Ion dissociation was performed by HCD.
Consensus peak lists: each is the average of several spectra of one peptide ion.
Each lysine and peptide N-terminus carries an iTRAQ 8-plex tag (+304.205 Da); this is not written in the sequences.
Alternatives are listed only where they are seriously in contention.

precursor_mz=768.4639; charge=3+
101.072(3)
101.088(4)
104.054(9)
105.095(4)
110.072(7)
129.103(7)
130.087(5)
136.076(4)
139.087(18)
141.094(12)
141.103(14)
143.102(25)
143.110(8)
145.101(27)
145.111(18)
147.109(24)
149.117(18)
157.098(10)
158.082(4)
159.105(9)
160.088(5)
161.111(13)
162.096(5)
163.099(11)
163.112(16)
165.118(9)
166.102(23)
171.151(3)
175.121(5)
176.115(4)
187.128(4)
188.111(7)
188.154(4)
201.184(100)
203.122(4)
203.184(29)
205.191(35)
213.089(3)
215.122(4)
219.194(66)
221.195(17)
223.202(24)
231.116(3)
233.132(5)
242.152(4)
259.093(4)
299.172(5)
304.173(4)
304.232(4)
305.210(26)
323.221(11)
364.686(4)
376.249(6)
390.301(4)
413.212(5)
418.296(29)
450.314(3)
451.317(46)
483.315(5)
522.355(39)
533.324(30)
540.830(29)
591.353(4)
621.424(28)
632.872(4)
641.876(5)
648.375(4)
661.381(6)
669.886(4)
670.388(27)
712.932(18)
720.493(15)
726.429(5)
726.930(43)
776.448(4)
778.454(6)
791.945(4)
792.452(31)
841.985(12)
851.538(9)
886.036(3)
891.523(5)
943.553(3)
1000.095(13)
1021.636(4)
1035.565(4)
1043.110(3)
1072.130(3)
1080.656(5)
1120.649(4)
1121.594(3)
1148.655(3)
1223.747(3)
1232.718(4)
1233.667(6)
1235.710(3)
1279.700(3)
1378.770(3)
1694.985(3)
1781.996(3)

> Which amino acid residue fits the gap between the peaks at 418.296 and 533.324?
Difference 115.028, in line with aspartate (D) (residue mass 115.027).

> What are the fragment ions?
{"451.317": "y1 +K", "522.355": "y2 +A", "621.424": "y3 +V", "720.493": "y4 +V", "851.538": "y5 +M", "1021.636": "y7 +GL", "1223.747": "y9 +TT", "669.886": "y10++ +D", "886.036": "y11++ +K", "943.553": "y12++ +D", "418.296": "b1 +L", "533.324": "b2 +D", "483.315": "b3++ +K", "1080.656": "b4 +D", "540.830": "b4++", "591.353": "b5++ +T", "641.876": "b6++ +T", "670.388": "b7++ +G", "726.930": "b8++ +L", "792.452": "b9++ +M", "841.985": "b10++ +V", "891.523": "b11++ +V", "632.872": "b6-H2O++", "661.381": "b7-H2O++", "390.301": "a1", "104.054": "imm. M", "305.210": "whole tag"}

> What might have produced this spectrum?
  LDKDTTGLMVVAK (prob. 99%)

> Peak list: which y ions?
y1, y2, y3, y4, y5, y7, y9, y10, y11 and y12.

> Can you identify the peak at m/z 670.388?
The ion observed at m/z 670.388 is b7++. It represents the first 7 residues (LDKDTTG), charge 2+.